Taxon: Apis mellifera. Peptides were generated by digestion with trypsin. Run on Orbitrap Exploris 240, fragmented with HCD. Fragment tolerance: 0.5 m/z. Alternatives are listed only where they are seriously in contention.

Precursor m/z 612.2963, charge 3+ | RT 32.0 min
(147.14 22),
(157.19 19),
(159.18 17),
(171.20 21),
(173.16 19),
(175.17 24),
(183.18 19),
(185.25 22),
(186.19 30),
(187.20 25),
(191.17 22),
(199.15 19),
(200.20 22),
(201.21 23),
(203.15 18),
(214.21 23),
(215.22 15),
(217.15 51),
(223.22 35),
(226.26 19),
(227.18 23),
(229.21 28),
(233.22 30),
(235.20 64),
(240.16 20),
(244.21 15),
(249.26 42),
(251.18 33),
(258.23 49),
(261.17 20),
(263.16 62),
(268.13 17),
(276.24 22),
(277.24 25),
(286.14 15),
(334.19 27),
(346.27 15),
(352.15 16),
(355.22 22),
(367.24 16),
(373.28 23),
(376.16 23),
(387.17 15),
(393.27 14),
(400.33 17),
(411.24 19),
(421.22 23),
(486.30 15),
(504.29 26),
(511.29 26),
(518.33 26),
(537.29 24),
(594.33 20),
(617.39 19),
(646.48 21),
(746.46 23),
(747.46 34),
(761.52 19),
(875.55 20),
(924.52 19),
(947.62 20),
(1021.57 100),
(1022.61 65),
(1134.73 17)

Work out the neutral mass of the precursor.
Multiplying (m/z − 1.00728) by 3 gives a neutral mass of 1833.867 Da.

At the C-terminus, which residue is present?
Lysine, written K.

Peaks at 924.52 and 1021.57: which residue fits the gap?
The residue mass of proline (P) is 97.05, which matches the gap of 97.05.

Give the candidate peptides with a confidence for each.
FDSTSYLPYDKLEEK (prob. 99%)

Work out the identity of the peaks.
1021.57 -> y8; 1022.61 -> y8 iso1; 235.20 -> a2; 263.16 -> b2; 258.23 -> y2-H2O; 518.33 -> y4; 511.29 -> y8++; 147.14 -> y1; 276.24 -> y2; 646.48 -> y5; 924.52 -> y7; 761.52 -> y6; 203.15 -> y3++; 1134.73 -> y9; 387.17 -> y3-H2O

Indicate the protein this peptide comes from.
Aconitate hydratase, mitochondrial (408446, A0A7M7R2P2), residues 42 to 56.

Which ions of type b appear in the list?
b2.